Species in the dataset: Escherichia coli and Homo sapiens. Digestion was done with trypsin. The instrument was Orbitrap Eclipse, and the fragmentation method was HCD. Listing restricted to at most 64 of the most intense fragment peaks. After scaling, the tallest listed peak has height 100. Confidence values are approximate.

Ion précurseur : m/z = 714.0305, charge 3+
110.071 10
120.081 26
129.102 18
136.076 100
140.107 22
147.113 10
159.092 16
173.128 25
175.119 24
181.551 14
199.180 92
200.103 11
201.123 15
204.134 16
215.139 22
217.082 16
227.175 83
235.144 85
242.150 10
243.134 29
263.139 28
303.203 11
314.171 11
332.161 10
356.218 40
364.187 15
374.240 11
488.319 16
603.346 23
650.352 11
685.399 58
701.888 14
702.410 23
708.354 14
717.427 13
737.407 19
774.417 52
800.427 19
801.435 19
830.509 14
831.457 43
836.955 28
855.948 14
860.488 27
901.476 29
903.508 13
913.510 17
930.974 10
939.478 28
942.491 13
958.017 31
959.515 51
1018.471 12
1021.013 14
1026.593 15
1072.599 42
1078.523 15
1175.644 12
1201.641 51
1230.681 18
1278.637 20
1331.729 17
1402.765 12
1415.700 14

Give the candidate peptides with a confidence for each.
VYSIYVHTVCDPLFEAVGK (prob. 0.99)

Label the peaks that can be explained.
110.071 is Imm-H, 120.081 is Imm-F, 129.102 is y1-H2O, 136.076 is Imm-Y, 147.113 is y1, 204.134 is y2, 235.144 is a2, 263.139 is b2, 303.203 is y3, 332.161 is b3-H2O, 364.187 is int YSI, 374.240 is y4, 650.352 is y6, 708.354 is y13(2+), 860.488 is y8, 939.478 is y17(2+), 1021.013 is y18(2+), 1078.523 is y10, 1278.637 is y12, 1415.700 is y13

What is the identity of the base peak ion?
That's Imm-Y at m/z 136.076, in other words the immonium ion of tyrosine.

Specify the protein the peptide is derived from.
Caveolin-1 (CAV1, Q03135, Homo sapiens), residues 147 to 165.

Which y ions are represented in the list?
y1, y2, y3, y4, y6, y8, y10, y12, y13, y17 and y18.

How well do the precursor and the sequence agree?
The error is -0.7 ppm relative to the theoretical m/z of 714.0310.